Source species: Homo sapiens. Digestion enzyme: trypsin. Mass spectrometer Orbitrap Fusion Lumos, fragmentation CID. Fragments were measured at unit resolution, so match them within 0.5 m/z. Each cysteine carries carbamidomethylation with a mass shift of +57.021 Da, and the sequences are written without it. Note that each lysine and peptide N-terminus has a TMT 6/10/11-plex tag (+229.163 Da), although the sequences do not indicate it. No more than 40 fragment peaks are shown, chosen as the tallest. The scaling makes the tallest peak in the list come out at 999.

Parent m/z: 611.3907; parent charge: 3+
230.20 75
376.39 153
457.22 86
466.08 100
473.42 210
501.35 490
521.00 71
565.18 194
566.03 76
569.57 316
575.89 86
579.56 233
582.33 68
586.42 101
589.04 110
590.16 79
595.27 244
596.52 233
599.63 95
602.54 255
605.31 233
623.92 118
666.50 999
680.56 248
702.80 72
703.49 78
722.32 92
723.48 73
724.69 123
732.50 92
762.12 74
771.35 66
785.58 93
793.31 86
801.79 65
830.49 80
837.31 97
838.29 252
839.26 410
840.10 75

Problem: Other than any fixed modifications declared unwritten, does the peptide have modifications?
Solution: Modifications to report: none.

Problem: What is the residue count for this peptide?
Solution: A total of 11 residues.

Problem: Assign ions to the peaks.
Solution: 666.50 y_8^2 | 501.35 b_3 | 569.57 y_6^2 | 680.56 b_9^2 | 473.42 y_2 | 376.39 y_1 | 623.92 b_8^2 | 586.42 y_3 | 521.00 y_5^2

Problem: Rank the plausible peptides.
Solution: AAEPPPPKIPK [secure]

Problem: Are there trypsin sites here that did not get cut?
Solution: No cut occurred after K8, so the count is 1.